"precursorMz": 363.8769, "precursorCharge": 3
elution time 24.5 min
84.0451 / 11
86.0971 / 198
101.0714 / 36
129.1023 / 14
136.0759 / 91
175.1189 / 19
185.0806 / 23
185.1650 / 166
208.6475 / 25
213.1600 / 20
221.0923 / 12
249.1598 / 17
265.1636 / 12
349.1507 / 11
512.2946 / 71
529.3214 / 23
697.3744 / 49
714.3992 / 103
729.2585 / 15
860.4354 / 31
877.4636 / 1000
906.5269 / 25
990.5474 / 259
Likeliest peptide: IVYGQPRTR (0.60) / VIYGQPRTR (0.30)
Observed mass: 1088.609 Da
Peak assignments (best match):
84.0451	Q-NH3 immonium
86.0971	L/I immonium
101.0714	Q immonium
136.0759	Y immonium
175.1189	y1
185.1650	a2
213.1600	b2
221.0923	internal YG
265.1636	y4++
349.1507	internal YGQ
512.2946	y4-NH3
529.3214	y4
697.3744	y6-NH3
714.3992	y6
860.4354	y7-NH3
877.4636	y7

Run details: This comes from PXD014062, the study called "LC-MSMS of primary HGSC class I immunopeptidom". Sample source (organism): Homo sapiens. Recorded for this sample: material: ovarian tumor tissue; clinical group: high-grade serous ovarian carcinoma; extract: MHC class I immunoprecipitated peptides (W6/32). No protease was added before measurement. Spectrometer: Q Exactive HF.